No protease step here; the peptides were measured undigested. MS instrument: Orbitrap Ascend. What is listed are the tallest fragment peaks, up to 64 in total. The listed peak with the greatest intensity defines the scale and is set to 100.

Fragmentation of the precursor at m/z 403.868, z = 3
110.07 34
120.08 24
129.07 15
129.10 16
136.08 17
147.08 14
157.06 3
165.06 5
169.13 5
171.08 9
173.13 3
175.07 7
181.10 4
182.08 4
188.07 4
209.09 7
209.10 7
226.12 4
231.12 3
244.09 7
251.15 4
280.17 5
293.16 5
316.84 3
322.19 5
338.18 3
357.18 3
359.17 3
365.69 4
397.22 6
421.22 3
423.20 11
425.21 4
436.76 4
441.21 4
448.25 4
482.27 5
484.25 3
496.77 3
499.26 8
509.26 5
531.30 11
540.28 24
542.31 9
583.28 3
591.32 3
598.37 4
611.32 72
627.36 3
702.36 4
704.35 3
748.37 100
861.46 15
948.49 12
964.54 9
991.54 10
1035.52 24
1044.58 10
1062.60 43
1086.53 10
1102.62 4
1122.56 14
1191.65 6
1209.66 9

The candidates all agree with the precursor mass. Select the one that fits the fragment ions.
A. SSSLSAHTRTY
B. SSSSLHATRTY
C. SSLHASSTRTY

Option B. b and y ions matched in the spectrum: 7 for A, 9 for B and 7 for C.

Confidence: 0.99
Ions assigned: imm H at 110.07, imm Y at 136.08, a2 at 147.08, b2-H2O at 157.06, b2 at 175.07, y1 at 182.08, internal HA at 209.10, b3-H2O at 244.09, internal LH at 251.15, internal LHA at 322.19, internal SLH at 338.18, y6-H2O++ at 365.69, y3-H2O at 421.22, internal SSLH at 425.21, y9-H2O++ at 509.26, y4 at 540.28, y5 at 611.32, y6 at 748.37, y7 at 861.46, y8 at 948.49, y9 at 1035.52, y10 at 1122.56